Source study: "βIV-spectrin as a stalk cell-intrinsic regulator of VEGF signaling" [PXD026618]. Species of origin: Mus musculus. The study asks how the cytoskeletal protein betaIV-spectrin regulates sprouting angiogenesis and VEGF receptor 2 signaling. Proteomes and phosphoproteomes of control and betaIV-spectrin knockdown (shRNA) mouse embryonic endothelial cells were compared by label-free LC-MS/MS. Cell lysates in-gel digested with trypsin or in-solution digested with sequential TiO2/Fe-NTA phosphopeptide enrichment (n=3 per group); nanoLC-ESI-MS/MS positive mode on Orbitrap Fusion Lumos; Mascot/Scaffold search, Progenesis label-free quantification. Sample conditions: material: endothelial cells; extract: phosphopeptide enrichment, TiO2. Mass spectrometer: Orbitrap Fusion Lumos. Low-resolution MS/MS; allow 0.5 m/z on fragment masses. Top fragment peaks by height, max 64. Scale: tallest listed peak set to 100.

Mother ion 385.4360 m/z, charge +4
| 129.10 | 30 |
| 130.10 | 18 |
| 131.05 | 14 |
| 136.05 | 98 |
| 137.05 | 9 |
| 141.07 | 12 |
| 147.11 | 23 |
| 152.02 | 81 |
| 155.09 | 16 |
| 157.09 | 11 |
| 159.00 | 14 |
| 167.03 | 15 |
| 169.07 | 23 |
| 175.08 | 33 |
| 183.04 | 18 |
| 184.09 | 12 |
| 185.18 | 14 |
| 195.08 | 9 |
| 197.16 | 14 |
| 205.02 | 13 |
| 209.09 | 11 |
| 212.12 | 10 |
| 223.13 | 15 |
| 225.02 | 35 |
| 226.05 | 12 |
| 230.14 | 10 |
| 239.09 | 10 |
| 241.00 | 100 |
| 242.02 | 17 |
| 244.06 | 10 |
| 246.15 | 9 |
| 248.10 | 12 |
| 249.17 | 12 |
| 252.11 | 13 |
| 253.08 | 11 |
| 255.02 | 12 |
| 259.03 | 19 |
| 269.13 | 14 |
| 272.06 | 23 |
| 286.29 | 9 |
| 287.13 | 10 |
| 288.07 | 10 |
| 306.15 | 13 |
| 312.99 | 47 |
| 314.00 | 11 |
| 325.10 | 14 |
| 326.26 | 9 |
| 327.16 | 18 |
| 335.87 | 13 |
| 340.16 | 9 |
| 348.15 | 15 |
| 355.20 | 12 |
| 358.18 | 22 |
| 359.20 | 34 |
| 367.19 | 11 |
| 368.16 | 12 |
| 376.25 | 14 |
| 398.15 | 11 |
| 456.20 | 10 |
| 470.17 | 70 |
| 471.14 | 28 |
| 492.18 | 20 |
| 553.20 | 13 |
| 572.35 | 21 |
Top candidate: S(ph)REDLSAQPVQTK, toss-up; or SREDLS(ph)AQPVQTK, toss-up
The fragments leave the site open.
Protein: Tight junction protein 1 (Tjp1, P39447) | Organism: Mus musculus | Observed mass: 1537.715 Da
Fragment matches (first sequence): y1 at 147.11, y2 at 248.10, y3 at 376.25, y5 at 572.35, b3-98 at 355.20, b4-98 at 470.17, b4-98 isotope at 471.14